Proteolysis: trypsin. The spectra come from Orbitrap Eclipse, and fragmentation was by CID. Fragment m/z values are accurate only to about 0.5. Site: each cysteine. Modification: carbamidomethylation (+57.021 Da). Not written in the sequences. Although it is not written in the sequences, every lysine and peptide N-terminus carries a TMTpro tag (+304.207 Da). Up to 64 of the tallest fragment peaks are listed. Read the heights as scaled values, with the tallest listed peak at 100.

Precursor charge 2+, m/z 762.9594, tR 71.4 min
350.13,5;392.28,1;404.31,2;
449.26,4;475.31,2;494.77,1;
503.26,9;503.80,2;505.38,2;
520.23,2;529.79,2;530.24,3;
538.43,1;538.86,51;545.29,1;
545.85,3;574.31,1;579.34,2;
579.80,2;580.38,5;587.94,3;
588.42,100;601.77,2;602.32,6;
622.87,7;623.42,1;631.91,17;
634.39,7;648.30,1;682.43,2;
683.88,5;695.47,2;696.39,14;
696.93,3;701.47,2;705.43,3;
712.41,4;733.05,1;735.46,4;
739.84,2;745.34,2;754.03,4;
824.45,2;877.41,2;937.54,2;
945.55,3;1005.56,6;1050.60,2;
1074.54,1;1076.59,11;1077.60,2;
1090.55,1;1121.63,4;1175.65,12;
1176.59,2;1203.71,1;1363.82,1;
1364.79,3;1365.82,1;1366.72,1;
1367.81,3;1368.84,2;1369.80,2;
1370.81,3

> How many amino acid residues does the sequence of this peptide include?
The peptide is 8 residues long.

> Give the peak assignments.
580.38 [y_2 +EK], 937.54 [y_5 +IED], 1121.63 [y_7 +AL], 404.31 [b_1 +V], 588.42 [b_3 +AL], 701.47 [b_4 +I], 945.55 [b_6 +ED], 754.03 [p-18(2+)]

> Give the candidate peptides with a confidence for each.
VALIEDEK (prob. 0.99)

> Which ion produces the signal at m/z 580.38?
What appears at m/z 580.38 is y_2, namely the last 2 residues (EK), charge 1+.

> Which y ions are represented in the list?
y2, y5 and y7.

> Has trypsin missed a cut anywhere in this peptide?
Missed sites: 0.